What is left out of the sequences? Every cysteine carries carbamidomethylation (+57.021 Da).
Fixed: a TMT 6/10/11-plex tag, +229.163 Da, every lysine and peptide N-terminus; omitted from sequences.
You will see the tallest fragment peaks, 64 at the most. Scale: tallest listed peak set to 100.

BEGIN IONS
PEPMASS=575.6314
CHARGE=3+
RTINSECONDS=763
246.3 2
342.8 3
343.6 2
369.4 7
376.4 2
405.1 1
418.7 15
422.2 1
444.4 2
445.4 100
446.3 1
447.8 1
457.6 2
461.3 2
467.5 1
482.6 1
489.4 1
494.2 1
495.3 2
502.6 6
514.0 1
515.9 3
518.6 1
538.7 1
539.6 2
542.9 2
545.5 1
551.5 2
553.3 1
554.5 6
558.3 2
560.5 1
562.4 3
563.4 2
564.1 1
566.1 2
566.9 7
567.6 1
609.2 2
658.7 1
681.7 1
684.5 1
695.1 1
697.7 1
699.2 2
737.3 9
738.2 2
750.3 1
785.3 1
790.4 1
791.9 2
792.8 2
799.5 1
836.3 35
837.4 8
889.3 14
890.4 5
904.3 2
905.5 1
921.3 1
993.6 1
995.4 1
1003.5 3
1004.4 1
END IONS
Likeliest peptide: SYEQVPPQGFTSR - near certain
Calculated monoisotopic mass: 1723.8732 Da
Precursor error: -0.5 ppm
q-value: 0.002
Source protein: Tight junction protein 1 (TJP1, Q07157)
Protein positions: 1198-1210
Protein's organism: Homo sapiens
Neutral mass: 1723.872 Da
Order not fixed by the main ion series: S1-E3, Q8-R13
Fragment assignments: y8++ = 445.4; b5 = 836.3; b5++ = 418.7; y8 = 889.3; b4 = 737.3; b5 isotope = 837.4; y8 isotope = 890.4; b7++ = 515.9; b3 = 609.2; b4 isotope = 738.2

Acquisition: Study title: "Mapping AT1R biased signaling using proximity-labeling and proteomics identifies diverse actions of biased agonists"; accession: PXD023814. Sample species: Homo sapiens. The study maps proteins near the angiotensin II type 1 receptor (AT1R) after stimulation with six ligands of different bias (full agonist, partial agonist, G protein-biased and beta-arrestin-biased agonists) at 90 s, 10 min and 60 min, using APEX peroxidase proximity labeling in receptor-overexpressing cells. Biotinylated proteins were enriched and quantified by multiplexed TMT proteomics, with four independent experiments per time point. Recorded for this sample: material: cells (streptavidin-enriched proximity-labeled proteins); genotype: doxycycline-inducible AT1R-APEX overexpression; extract: biotin-streptavidin enrichment; method: TMT multiplexed labeling, Orbitrap. The protease here was trypsin. Peptides were fragmented with CID. MS2 resolution: low (0.5 m/z tolerance).